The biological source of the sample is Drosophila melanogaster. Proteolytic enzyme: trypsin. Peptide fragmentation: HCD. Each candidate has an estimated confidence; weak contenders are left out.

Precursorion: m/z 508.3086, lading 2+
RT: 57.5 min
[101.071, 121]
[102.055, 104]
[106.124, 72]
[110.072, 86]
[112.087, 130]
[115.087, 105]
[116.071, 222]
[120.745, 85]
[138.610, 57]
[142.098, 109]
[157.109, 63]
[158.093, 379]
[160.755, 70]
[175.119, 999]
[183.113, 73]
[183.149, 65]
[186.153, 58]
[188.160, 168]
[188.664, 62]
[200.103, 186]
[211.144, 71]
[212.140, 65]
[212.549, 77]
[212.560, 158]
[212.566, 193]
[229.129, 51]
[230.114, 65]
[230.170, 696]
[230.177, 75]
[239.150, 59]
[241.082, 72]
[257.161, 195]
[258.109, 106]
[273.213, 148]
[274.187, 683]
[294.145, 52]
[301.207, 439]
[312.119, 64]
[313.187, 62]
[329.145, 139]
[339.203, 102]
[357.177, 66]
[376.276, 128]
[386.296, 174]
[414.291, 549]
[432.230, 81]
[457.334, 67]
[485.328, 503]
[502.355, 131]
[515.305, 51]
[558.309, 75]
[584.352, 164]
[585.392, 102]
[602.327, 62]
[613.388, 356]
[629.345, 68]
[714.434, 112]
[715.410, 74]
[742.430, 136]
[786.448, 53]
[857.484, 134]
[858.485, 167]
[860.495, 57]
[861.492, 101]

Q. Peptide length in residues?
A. It contains 7 residues.

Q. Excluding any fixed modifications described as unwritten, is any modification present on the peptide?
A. Yes, it carries a TMT 6/10/11-plex tag on the N-terminus.

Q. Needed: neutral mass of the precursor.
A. First m/z − 1.00728, then × 2: 1014.603 Da.

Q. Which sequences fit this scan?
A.
1. (+229.16)-AIAQEVR, 99%

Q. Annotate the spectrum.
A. 101.071 immonium Q; 102.055 immonium E; 112.087 immonium R-NH3; 157.109 y1-H2O; 158.093 y1-NH3; 175.119 y1; 200.103 int. AQ; 230.114 int. QE-CO; 230.170 cleaved tag; 257.161 y2-NH3; 258.109 int. QE; 273.213 a1; 274.187 y2; 301.207 b1; 313.187 int. IAQ; 329.145 int. AQE; 357.177 int. QEV; 386.296 a2; 414.291 b2; 457.334 a3; 485.328 b3; 585.392 a4; 602.327 y5; 613.388 b4; 714.434 a5; 715.410 y6; 742.430 b5

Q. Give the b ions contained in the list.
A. b1, b2, b3, b4 and b5.

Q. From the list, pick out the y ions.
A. y1, y2, y5 and y6.

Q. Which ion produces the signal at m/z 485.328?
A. At m/z 485.328: b3, corresponding to the first 3 residues (AIA), charge 1+.